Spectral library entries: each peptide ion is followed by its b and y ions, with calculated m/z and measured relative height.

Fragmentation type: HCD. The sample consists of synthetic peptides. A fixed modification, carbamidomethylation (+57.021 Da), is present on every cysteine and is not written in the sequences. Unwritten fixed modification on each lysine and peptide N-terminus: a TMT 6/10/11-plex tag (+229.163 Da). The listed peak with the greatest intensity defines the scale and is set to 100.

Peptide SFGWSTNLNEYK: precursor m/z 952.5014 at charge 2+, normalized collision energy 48
317.20 / 100 (b1)
376.28 / 41 (y1)
464.27 / 45 (b2)
521.29 / 68 (b3)
539.34 / 25 (y2)
668.38 / 6 (y3)
707.37 / 21 (b4)
782.42 / 4 (y4)
794.40 / 13 (b5)
895.45 / 6 (b6)
1009.49 / 9 (b7)

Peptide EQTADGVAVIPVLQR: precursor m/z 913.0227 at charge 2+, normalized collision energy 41
175.12 / 86 (y1)
303.18 / 16 (y2)
359.21 / 100 (b1)
416.26 / 15 (y3)
487.27 / 59 (b2)
515.33 / 4 (y4)
588.32 / 33 (b3)
612.38 / 61 (y5)
659.36 / 19 (b4)
725.47 / 15 (y6)
774.38 / 59 (b5)
824.54 / 8 (y7)
831.40 / 66 (b6)
895.57 / 14 (y8)
930.47 / 42 (b7)
994.64 / 4 (y9)
1001.51 / 63 (b8)
1051.66 / 76 (y10)
1100.58 / 25 (b9)
1166.69 / 8 (y11)
1213.66 / 7 (b10)
1237.73 / 9 (y12)
1338.77 / 7 (y13)
1466.83 / 5 (y14)
1650.93 / 2 (b14)

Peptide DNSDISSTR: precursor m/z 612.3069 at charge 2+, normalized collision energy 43
175.12 / 44 (y1)
276.17 / 7 (y2)
345.20 / 22 (b1)
363.20 / 6 (y3)
450.23 / 9 (y4)
459.24 / 9 (b2)
546.27 / 11 (b3)
563.31 / 57 (y5)
661.30 / 100 (b4)
678.34 / 3 (y6)
765.37 / 5 (y7)
774.38 / 11 (b5)
861.42 / 12 (b6)
879.42 / 19 (y8)
948.45 / 2 (b7)

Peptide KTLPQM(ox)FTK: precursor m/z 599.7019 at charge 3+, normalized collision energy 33
294.22 / 4 (b1++)
344.74 / 20 (b2++)
376.28 / 14 (y1)
386.22 / 3 (y4++)
401.28 / 100 (b3++)
449.81 / 6 (b4++)
477.32 / 23 (y2)
498.77 / 34 (y6++)
513.84 / 43 (b5++)
587.36 / 17 (b6++)
624.39 / 26 (y3)
660.89 / 7 (b7++)
688.48 / 10 (b2)
711.41 / 3 (b8++)
771.43 / 14 (y4)
801.56 / 24 (b3)
899.49 / 3 (y5)
996.54 / 20 (y6)
1026.67 / 3 (b5)

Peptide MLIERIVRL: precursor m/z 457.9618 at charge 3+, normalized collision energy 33
328.73 / 43 (y5++)
361.21 / 29 (b1)
387.27 / 29 (y3)
436.76 / 43 (b5++)
474.29 / 100 (b2)
493.31 / 14 (b6++)
500.36 / 43 (y4)
542.84 / 29 (b7++)
587.38 / 43 (b3)
716.42 / 29 (b4)

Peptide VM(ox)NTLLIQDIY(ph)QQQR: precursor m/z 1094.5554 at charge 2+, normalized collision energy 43
175.12 / 67 (y1)
303.18 / 26 (y2)
329.24 / 100 (b1)
431.24 / 17 (y3)
476.27 / 9 (b2)
559.29 / 16 (y4)
590.32 / 8 (b3)
691.36 / 16 (b4)
802.32 / 8 (y5)
804.45 / 15 (b5)
915.41 / 58 (y6)
917.53 / 16 (b6)
1030.44 / 10 (y7)
1271.58 / 9 (y9)
1384.66 / 6 (y10)
1497.75 / 9 (y11)
1598.79 / 3 (y12)